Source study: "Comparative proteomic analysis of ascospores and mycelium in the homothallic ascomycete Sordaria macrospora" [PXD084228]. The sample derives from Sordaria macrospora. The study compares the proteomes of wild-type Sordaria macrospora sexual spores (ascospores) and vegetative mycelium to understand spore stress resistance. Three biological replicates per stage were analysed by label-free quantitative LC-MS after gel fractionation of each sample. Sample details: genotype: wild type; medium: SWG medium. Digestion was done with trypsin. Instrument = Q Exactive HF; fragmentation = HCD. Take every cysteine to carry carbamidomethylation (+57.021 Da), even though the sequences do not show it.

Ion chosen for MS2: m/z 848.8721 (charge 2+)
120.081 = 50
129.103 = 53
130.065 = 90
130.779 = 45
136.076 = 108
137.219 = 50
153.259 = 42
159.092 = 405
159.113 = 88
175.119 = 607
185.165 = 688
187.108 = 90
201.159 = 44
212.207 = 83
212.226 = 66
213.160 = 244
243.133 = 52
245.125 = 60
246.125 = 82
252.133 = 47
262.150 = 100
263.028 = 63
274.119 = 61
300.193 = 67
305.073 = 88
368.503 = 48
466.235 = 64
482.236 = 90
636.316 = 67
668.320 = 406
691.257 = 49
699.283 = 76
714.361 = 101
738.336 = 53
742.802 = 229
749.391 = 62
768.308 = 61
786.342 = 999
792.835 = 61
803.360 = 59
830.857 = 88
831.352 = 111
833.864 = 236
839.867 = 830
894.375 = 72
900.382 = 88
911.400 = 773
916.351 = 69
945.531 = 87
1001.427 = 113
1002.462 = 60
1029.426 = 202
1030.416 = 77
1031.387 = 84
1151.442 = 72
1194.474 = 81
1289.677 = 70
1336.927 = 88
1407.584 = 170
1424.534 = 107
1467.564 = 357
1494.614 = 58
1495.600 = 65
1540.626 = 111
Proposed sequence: LVSWYDNEWGYSR with a sodium ion in place of a proton (+21.982 Da) (unlocalised) [0.90]
Source protein: Glyceraldehyde-3-phosphate dehydrogenase (GPD, Q8WZN0)
Location: 309-321
Neutral mass: 1695.730 Da
What each peak is: 175.119 y1; 262.150 y2; 482.236 y4; 668.320 y5; 911.400 y7; 699.283 y10^2; 742.802 y11^2; 213.160 b2; 300.193 b3; 786.342 b6; 900.382 b7; 1029.426 b8; 245.125 y2-NH3; 894.375 y7-NH3; 1031.387 y8-NH3; 1467.564 y11-NH3; 185.165 a2; 1001.427 a8; 839.867 prec-H2O^2; 159.113 int. VS-CO; 187.108 int. VS; 246.125 int. SW-CO; 274.119 int. SW; 136.076 Imm-Y; 159.092 Imm-W